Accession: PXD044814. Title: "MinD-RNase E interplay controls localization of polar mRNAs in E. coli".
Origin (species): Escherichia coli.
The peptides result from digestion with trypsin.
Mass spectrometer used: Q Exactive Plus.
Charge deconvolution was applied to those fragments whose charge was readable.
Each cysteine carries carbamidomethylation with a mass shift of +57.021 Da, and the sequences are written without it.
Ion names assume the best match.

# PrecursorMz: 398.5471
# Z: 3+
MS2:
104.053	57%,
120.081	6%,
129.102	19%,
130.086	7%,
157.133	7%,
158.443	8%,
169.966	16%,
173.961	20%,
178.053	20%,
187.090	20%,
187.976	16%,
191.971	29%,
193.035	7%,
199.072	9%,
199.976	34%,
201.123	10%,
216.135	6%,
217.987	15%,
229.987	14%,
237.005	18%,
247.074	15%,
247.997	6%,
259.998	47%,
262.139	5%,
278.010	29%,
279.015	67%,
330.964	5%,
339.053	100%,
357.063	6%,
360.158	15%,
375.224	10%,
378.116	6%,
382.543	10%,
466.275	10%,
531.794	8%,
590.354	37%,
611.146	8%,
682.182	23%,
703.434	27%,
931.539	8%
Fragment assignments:
- 104.053: immonium M
- 129.102: y1-H2O
- 130.086: y1-NH3
- 262.139: y2
- 360.158: int. MDL
- 375.224: y3
- 378.116: b3
- 466.275: y8++
- 531.794: y9++
- 590.354: y5
- 703.434: y6
- 931.539: y8
Peptide candidates:
* MMDLISKIDK (99%)
Calculated monoisotopic mass: 1192.6196 Da | Share of listed intensity explained: 27% | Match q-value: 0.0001 | Protein match: PTS system mannose-specific EIIAB component (manX, P69799) | Protein's organism: Escherichia coli | Measured neutral mass: 1192.619 Da